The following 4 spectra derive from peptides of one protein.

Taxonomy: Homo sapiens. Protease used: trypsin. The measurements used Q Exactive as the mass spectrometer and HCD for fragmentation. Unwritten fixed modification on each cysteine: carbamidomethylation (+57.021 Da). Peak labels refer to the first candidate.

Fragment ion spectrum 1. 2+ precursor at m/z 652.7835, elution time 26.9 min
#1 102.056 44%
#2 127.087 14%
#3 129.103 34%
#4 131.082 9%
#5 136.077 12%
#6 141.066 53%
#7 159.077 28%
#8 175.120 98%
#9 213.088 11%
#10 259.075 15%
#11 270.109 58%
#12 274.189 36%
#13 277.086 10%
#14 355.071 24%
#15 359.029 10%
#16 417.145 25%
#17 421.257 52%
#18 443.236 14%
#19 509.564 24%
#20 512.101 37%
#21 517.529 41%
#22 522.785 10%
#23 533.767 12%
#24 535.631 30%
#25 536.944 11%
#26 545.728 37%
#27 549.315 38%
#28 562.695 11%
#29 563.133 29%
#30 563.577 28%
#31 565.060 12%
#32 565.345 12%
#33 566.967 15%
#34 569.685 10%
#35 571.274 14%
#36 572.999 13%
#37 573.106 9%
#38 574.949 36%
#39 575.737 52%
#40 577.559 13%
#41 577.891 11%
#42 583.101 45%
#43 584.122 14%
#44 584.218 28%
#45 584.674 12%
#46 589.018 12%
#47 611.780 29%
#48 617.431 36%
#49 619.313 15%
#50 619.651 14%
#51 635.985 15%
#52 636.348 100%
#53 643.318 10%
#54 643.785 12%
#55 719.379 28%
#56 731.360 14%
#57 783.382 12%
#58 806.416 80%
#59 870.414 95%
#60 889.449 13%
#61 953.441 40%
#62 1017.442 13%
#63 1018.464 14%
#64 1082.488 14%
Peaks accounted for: {"immonium E": 102.056, "a2": 131.082, "b2-H2O": 141.066, "b2": 159.077, "y1": 175.120, "b3-H2O": 270.109, "y2": 274.189, "b4-H2O": 417.145, "y3": 421.257, "y4": 549.315, "y5-NH3": 619.313, "y5": 636.348, "precursor-H2O²⁺": 643.785, "y6": 783.382, "y7-CH4SO": 806.416, "y7": 870.414, "y8": 1017.442}
Candidates:
#1 GTEM[Oxidation]SM[Oxidation]SQFVR (prob. 0.99)

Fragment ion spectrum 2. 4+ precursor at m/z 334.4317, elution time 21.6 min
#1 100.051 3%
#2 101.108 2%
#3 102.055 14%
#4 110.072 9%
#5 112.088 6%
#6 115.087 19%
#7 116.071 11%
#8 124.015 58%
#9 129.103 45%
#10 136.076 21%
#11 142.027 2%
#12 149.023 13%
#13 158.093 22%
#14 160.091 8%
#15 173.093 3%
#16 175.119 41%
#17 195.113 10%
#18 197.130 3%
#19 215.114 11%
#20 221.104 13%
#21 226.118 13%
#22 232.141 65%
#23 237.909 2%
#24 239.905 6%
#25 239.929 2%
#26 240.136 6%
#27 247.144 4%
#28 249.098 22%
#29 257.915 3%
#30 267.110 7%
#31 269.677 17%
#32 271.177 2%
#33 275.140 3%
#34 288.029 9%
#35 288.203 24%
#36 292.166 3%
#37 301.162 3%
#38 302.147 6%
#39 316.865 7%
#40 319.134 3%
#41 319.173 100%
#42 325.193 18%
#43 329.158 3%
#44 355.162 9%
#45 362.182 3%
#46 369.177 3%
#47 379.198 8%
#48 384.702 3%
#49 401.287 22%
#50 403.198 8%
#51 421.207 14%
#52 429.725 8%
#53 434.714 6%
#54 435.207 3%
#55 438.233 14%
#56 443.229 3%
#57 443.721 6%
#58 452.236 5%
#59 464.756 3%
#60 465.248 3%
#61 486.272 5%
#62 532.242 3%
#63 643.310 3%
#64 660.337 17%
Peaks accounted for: {"a1": 101.108, "immonium E": 102.055, "immonium R-NH3": 112.088, "immonium Y": 136.076, "y1-NH3": 158.093, "y3²⁺": 160.091, "y1": 175.119, "y2-NH3": 215.114, "internal PQ": 226.118, "y2": 232.141, "b2-NH3": 275.140, "b2": 292.166, "y3-H2O": 301.162, "y3-NH3": 302.147, "y3": 319.173, "internal PQE": 355.162, "b6-NH3²⁺": 379.198, "y7-H2O²⁺": 384.702, "b3-H2O": 403.198, "b3": 421.207, "b7-H2O²⁺": 443.229, "b7-NH3²⁺": 443.721, "b7²⁺": 452.236}
Candidates:
#1 KYEKPQELSGR (prob. 0.99)

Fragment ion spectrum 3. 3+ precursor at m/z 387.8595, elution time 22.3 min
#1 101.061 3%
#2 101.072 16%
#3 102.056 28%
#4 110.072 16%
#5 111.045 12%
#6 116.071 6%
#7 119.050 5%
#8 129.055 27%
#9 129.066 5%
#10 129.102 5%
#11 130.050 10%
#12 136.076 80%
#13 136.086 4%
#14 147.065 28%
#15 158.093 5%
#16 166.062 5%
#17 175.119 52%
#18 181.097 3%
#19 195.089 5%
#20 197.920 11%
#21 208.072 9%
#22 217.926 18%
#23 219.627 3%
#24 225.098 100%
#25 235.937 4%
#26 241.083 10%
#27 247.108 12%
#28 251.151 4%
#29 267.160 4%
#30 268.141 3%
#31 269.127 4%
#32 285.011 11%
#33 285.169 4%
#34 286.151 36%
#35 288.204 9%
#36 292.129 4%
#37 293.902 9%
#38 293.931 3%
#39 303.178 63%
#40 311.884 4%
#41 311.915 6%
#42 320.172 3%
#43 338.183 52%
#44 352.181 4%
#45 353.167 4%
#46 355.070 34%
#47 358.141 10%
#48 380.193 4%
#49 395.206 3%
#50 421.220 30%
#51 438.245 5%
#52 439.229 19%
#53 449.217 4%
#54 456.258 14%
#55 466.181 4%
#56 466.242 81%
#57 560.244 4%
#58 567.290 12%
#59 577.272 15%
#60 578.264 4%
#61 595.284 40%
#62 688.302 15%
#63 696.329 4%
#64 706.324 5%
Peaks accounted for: {"immonium Q": 101.072, "immonium E": 102.056, "immonium H": 110.072, "immonium Y": 136.076, "y1-NH3": 158.093, "y1": 175.119, "b2": 225.098, "internal HL": 251.151, "y2-H2O": 285.169, "y2-NH3": 286.151, "internal YQ": 292.129, "y2": 303.178, "b3-H2O": 320.172, "b3": 338.183, "y5-H2O²⁺": 353.167, "b4-H2O": 421.220, "b4": 439.229, "y3-NH3": 449.217, "y3": 466.242, "b5": 567.290, "y4-H2O": 577.272, "y4": 595.284, "b6": 696.329}
Candidates:
#1 SHLTQEYQR (prob. 0.99)

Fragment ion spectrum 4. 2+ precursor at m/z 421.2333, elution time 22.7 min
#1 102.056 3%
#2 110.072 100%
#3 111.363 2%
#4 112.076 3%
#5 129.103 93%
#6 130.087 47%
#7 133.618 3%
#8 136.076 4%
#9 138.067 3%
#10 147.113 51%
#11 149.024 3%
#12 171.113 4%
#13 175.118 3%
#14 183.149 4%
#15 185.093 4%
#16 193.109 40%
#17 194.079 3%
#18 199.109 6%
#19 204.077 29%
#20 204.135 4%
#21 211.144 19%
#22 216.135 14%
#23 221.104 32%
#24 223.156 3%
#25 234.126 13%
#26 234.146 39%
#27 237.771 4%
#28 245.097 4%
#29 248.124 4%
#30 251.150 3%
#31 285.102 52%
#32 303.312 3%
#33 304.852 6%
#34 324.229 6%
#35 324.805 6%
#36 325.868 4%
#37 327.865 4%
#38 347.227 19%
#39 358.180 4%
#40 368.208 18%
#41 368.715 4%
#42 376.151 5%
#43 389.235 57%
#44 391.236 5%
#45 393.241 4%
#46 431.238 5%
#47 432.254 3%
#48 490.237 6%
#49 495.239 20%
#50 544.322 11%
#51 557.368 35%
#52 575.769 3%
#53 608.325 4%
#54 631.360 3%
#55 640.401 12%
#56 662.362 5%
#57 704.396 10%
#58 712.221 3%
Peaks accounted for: {"immonium H": 110.072, "y1-H2O": 129.103, "y1-NH3": 130.087, "y1": 147.113, "internal PL-CO": 183.149, "internal PL": 211.144, "y2-H2O": 216.135, "b2-CH4SO": 221.104, "y2": 234.146, "internal M[Oxidation]P": 245.097, "b4²⁺": 248.124, "b2": 285.102, "internal PLL": 324.229, "y3": 347.227, "internal M[Oxidation]PL": 358.180, "precursor-CH4SO²⁺": 389.235, "b4-CH4SO": 431.238, "b4": 495.239, "b5-CH4SO": 544.322, "y5": 557.368, "b5": 608.325, "b6-CH4SO": 631.360, "y6-CH4SO": 640.401, "y6": 704.396}
Candidates:
#1 HM[Oxidation]PLLSK (prob. 0.99)

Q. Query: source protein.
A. Lysine-specific demethylase 2B (KDM2B, Q8NHM5).

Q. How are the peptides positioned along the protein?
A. GTEMSMSQFVR (148-158), SHLTQEYQR (378-386), KYEKPQELSGR (805-815), HMPLLSK (1236-1242).

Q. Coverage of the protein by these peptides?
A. The peptides include 38 of the 1336 residues of the protein (3%).